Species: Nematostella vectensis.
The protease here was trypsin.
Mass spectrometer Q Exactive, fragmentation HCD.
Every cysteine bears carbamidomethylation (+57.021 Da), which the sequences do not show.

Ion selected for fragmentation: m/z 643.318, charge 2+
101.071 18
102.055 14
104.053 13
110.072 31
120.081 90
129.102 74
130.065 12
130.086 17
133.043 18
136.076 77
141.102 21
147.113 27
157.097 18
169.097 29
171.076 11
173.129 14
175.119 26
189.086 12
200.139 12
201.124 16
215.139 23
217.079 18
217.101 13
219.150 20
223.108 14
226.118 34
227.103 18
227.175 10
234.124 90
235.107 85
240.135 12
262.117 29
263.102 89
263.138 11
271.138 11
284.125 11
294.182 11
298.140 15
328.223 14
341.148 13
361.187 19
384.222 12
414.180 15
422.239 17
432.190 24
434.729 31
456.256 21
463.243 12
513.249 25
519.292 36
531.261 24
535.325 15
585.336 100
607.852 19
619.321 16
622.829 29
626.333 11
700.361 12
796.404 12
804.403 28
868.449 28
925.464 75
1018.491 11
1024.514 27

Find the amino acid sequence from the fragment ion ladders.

The precursor appears at m/z 643.318 with charge 2+; its neutral mass is 1284.621 Da.

From a start of water plus a proton (19.018), the y ions read from the C-terminal end:
y1 147.113: +128.095 = K
y2 294.182: +147.069 = F
y3 422.239: +128.057 = Q
y4 519.292: +97.053 = P
y6 796.404: +277.112 = a gap that may be N + Y (this step gives no order)
y8 1024.514: +228.110 = a gap that may be D + L/I, or E + V, or M + P (this step gives no order)
MH+ minus the last y ion: 261.11 = a gap that may be F + N (this step gives no order)

b ions read from the N-terminal end; the starting point is a proton (1.007):
b2 262.117: +261.110 = a gap that may be F + N (this step gives no order)
b3 361.187: +99.070 = V

Across the two ladders, b 361.187 to the complement of y 796.404: 129.04 = E

These steps get as far as [261.110]VE[277.112]PQFK, leaving the gaps open.

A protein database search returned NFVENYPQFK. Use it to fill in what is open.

NF accounts for the 261.110 gap (calc. 261.111).
NY accounts for the 277.112 gap (calc. 277.106).
The whole peptide comes to 1284.614 Da, against 1284.621 measured.

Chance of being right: 90%
Marked peaks:
* 101.07 = immonium Q
* 102.06 = immonium E
* 120.08 = immonium F
* 129.10 = y1-18
* 130.09 = y1-17
* 136.08 = immonium Y
* 147.11 = y1
* 234.12 = a2
* 262.12 = b2
* 294.18 = y2
* 361.19 = b3
* 422.24 = y3
* 519.29 = y4
* 796.40 = y6
* 1024.51 = y8